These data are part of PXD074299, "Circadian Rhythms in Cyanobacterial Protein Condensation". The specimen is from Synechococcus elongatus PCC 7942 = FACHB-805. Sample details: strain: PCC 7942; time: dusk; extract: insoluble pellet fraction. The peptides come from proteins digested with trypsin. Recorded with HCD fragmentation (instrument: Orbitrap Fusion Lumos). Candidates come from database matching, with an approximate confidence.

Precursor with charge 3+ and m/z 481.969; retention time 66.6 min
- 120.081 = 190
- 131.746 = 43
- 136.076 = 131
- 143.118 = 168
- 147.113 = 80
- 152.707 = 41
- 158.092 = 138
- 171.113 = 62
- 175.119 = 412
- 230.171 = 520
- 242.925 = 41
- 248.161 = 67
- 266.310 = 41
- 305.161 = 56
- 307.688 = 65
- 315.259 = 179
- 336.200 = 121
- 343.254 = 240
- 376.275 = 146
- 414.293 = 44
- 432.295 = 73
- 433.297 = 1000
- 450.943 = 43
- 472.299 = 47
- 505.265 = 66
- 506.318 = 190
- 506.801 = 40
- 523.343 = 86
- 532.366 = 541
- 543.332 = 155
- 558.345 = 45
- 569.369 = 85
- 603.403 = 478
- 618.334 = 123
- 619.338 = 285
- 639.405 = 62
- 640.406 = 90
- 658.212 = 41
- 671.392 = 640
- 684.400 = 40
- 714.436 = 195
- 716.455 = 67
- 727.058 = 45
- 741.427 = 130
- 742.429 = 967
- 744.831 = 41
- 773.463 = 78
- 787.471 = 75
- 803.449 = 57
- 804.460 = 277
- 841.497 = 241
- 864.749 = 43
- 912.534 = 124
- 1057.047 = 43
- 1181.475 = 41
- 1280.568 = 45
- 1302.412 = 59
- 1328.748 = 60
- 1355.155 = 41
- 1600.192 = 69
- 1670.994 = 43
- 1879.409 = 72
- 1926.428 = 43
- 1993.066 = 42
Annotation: 376.275 is y1; 433.297 is y2; 532.366 is y3; 603.403 is y4; 343.254 is b1; 414.293 is b2; 543.332 is b3; 671.392 is b5; 742.429 is b6; 841.497 is b7; 912.534 is b8; 506.801 is y9-H2O 2+; 315.259 is a1; 714.436 is a6; 143.118 is AV-CO internal; 171.113 is AV internal; 230.171 is whole tag
ID: (tmt)-LAEAGAVAVGK(tmt)
Posterior probability: 0.99
Runners-up: none close
PTMs: a TMT 6/10/11-plex tag on the N-terminus and a TMT 6/10/11-plex tag on K11
Chemical formula: C59[13C]8H116N14[15N]2O18
Calculated mass: 1442.8863 Da
Explained intensity: 58%
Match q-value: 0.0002
Order not shown by the fragments: A4-G5